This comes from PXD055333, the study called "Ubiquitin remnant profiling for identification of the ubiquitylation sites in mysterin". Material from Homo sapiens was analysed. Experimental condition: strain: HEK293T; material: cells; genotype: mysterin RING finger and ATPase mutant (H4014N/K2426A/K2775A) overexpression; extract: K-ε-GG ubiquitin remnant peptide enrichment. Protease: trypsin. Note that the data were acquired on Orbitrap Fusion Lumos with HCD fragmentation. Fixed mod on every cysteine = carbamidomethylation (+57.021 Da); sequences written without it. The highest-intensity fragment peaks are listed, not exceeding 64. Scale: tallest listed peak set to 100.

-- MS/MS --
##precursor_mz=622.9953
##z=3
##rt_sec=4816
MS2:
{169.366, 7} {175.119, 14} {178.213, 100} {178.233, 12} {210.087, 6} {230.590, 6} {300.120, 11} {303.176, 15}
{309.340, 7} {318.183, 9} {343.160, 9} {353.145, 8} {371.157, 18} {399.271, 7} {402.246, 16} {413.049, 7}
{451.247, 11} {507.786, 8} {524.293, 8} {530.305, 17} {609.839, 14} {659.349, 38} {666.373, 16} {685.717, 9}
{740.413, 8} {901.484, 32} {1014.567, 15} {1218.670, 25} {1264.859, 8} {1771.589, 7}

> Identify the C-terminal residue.
The residue is arginine (R).

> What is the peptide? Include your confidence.
ESTAFLGFLK[+114.0429]EQVQR
Chance of being right: 0.99

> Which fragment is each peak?
  659.35 y5
  901.48 y6
  1218.67 y9
  371.16 b4-H2O
  530.31 y4
  666.37 y10 2+
  402.25 y3
  303.18 y2
  1014.57 y7
  609.84 y9 2+
  175.12 y1
  451.25 y6 2+
  300.12 b3-H2O
  318.18 int FLG
  507.79 y7 2+

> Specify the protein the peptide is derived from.
Autophagy-related protein 9A (ATG9A, Q7Z3C6), residues 572 to 586.

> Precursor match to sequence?
theoretical_mz=622.9951; error=+0.3 ppm.

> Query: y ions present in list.
y1, y2, y3, y4, y5, y6, y7, y9 and y10.

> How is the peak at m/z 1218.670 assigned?
Peak m/z 1218.670 -> y9: the last 9 residues (GFLKEQVQR), charge 1+.